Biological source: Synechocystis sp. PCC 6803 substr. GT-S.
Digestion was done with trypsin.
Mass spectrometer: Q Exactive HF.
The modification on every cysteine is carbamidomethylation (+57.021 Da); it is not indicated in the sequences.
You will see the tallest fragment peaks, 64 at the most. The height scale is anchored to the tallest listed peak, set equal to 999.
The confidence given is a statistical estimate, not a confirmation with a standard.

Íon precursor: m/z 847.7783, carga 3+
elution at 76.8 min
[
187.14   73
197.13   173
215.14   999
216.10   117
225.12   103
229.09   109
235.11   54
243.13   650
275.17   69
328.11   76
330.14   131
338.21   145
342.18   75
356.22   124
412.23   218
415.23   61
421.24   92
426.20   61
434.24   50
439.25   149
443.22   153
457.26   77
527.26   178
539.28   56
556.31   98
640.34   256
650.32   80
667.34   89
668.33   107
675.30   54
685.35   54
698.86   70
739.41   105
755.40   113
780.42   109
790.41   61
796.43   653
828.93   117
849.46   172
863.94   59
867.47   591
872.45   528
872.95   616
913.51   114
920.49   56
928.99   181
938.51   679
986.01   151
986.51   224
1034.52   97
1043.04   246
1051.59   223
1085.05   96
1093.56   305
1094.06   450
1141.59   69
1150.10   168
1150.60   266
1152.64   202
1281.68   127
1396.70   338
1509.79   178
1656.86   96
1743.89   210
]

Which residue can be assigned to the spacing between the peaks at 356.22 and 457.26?
The difference is 101.04, which corresponds to threonine (T), residue mass 101.05.

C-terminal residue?
That is lysine (K).

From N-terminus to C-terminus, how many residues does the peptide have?
It has 23 residues.

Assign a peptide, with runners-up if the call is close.
EILTNNISFIDETLAAGVIDHQK
Confidence: 99%
Lower-ranked matches: none close

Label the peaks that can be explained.
275.17 [y(2) +QK] | 412.23 [y(3) +H] | 527.26 [y(4) +D] | 640.34 [y(5) +I] | 739.41 [y(6) +V] | 796.43 [y(7) +G] | 867.47 [y(8) +A] | 434.24 [y(8)²⁺] | 938.51 [y(9) +A] | 1051.59 [y(10) +L] | 1152.64 [y(11) +T] | 1281.68 [y(12) +E] | 1396.70 [y(13) +D] | 698.86 [y(13)²⁺] | 1509.79 [y(14) +I] | 755.40 [y(14)²⁺] | 1656.86 [y(15) +F] | 828.93 [y(15)²⁺] | 1743.89 [y(16) +S] | 872.45 [y(16)²⁺] | 928.99 [y(17)²⁺ +I] | 986.01 [y(18)²⁺ +N] | 1043.04 [y(19)²⁺ +N] | 1093.56 [y(20)²⁺ +T] | 1150.10 [y(21)²⁺ +L] | 243.13 [b(2) +EI] | 356.22 [b(3) +L] | 457.26 [b(4) +T] | 685.35 [b(6) +NN] | 849.46 [y(8)-H2O] | 920.49 [y(9)-H2O] | 863.94 [y(16)-NH3²⁺] | 1034.52 [y(19)-NH3²⁺] | 1085.05 [y(20)-NH3²⁺] | 1141.59 [y(21)-NH3²⁺] | 225.12 [b(2)-H2O] | 338.21 [b(3)-H2O] | 439.25 [b(4)-H2O] | 667.34 [b(6)-H2O] | 780.42 [b(7)-H2O] | 215.14 [a(2)] | 216.10 [int. TN] | 229.09 [int. NN] | 235.11 [int. SF] | 330.14 [int. TNN] | 342.18 [int. NNI] | 443.22 [int. LTNN] | 872.95 [y(16)²⁺ isotope] | 986.51 [y(18)²⁺ isotope] | 1094.06 [y(20)²⁺ isotope] | 1150.60 [y(21)²⁺ isotope]

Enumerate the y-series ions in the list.
y2, y3, y4, y5, y6, y7, y8, y9, y10, y11, y12, y13, y14, y15, y16, y17, y18, y19, y20 and y21.

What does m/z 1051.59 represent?
You are looking at y(10) at m/z 1051.59, which corresponds to the last 10 residues (LAAGVIDHQK), charge 1+.